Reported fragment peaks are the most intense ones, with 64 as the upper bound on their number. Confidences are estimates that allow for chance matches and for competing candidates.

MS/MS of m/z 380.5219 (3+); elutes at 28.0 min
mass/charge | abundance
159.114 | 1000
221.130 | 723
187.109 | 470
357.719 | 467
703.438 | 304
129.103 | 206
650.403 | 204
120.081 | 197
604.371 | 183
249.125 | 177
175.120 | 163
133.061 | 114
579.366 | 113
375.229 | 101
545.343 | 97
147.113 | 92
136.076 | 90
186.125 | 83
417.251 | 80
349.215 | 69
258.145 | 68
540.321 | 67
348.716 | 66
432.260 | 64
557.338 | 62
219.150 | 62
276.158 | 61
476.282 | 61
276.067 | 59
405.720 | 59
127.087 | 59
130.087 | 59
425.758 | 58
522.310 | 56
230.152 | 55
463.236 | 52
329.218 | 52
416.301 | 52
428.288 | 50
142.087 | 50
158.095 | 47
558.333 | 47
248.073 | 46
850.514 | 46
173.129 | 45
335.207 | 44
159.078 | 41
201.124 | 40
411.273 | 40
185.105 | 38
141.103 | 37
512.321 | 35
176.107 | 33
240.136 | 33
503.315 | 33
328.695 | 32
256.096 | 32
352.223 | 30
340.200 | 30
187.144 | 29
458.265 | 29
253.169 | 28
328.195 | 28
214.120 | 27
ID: DVDC[+57.0215]AYLRK
Estimated confidence: 0.99
Modifications: carbamidomethylation on C4
Formula: C48H78N14O16S
Explained intensity: 20%
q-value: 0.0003
Order taken from the database: D1-V2, L7-R8
Explained peaks: 187.109 a2, 129.103 y1-H2O, 650.403 y5, 579.366 y4, 147.113 y1, 136.076 imm Y, 405.720 y6++, 130.087 y1-NH3, 463.236 y7++, 416.301 y3
Apparently also in the isolation window: SVTFVTKVEK, 3+, precursor 379.89. Ions: 276.158 y2, 375.229 y3, 604.371 y5, 703.438 y6, 850.514 y7

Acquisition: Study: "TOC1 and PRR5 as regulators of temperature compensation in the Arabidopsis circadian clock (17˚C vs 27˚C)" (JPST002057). Derived from Arabidopsis thaliana. The study asks how the Arabidopsis circadian clock keeps a near-24 h period across ambient temperatures, focusing on the clock repressors TOC1 and PRR5 and their temperature-dependent ubiquitination and degradation by the E3 ligase LKP2. Proteins were subjected to digestion with trypsin. Fragment spectra were generated by HCD and measured on Orbitrap Exploris 480.